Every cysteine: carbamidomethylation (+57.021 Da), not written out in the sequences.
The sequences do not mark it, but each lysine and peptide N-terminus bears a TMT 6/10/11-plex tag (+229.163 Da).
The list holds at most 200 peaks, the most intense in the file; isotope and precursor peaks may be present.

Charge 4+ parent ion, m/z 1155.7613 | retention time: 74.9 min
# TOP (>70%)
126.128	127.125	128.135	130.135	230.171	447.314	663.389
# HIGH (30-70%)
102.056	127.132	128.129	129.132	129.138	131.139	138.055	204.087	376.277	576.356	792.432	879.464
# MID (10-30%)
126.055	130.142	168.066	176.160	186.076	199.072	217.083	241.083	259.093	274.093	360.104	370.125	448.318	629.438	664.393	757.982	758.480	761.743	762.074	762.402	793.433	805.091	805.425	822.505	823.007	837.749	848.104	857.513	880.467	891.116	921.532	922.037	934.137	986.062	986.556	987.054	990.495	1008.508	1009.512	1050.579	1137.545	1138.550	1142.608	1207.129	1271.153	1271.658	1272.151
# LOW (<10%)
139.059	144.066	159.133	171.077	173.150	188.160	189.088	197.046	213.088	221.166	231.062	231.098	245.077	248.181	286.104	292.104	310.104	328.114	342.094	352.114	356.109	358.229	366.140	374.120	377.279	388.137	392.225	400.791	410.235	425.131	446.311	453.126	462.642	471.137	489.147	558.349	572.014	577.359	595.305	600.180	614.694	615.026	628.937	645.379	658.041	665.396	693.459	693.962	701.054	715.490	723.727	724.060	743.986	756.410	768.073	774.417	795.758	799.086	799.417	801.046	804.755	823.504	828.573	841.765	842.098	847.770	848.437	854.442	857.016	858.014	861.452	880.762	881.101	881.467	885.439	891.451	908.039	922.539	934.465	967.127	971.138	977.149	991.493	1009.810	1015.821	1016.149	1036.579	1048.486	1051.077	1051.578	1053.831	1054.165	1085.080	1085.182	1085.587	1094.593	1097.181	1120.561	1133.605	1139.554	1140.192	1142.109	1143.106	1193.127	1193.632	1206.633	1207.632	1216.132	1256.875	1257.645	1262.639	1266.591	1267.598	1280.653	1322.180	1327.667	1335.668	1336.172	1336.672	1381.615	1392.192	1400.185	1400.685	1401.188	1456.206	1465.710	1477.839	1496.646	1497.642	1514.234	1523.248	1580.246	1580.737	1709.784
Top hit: QKIAKEEES[+79.9663]EEES[+79.9663]NEEEEEDDEEESESEAK (near certain, 99%)
Mass error: +2.8 ppm
Matched intensity: 62%
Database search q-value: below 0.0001
Measured neutral mass: 4619.016 Da
Order not fixed by the main ion series: A4-K5, S9-E19
Peak labels:
immonium E: 102.056
tag reporter: 126.128
tag reporter: 127.125
tag reporter: 127.132
tag reporter: 128.129
tag reporter: 128.135
tag reporter: 129.132
tag reporter: 129.138
tag reporter: 130.135
tag reporter: 130.142
tag reporter: 131.139
tag ion: 230.171
int EDD-H2O: 342.094
int EED-H2O: 356.109
b1: 358.229
int EDD: 360.104
int EEE-H2O: 370.125
int EED: 374.120
y1: 376.277
y1+i: 377.279
int EEE: 388.137
y2: 447.314
y2+i: 448.318
b6³⁺: 462.642
int EEDD: 489.147
y3-H2O: 558.349
y3: 576.356
y3+i: 577.359
b5²⁺: 628.937
b5²⁺+i: 629.438
y4-H2O: 645.379
y4: 663.389
y4+i: 664.393
y4+2i: 665.396
b6²⁺: 693.459
b6²⁺+i: 693.962
b2: 715.490
b7²⁺: 757.982
b7²⁺+i: 758.480
y5-H2O: 774.417
y5: 792.432
y5+i: 793.433
b8²⁺: 822.505
b8²⁺+i: 823.007
b8²⁺+2i: 823.504
b3: 828.573
b9-H3PO4²⁺: 857.016
b9-H3PO4²⁺+i: 857.513
b9-H3PO4²⁺+2i: 858.014
y6-H2O: 861.452
y6: 879.464
y6+i: 880.467
y6+2i: 881.467
b10-H3PO4²⁺: 921.532
b10-H3PO4²⁺+i: 922.037
b10-H3PO4²⁺+2i: 922.539
b11-H3PO4²⁺: 986.062
b11-H3PO4²⁺+i: 986.556
b11-H3PO4²⁺+2i: 987.054
y7-H2O: 990.495
y7-H2O+i: 991.493
y7: 1008.508
y7+i: 1009.512
b12-H3PO4²⁺: 1050.579
b12-H3PO4²⁺+i: 1051.077
b12-H3PO4²⁺+2i: 1051.578
y8: 1137.545
y8+i: 1138.550
y8+2i: 1139.554
b5: 1256.875
y9: 1266.591
y10: 1381.615
y11: 1496.646

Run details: Organism: Mus musculus. Sample details: method: TMT labelled, phosphopeptide enrichment, LC-MS/MS. The digesting enzyme was trypsin. These are HCD spectra.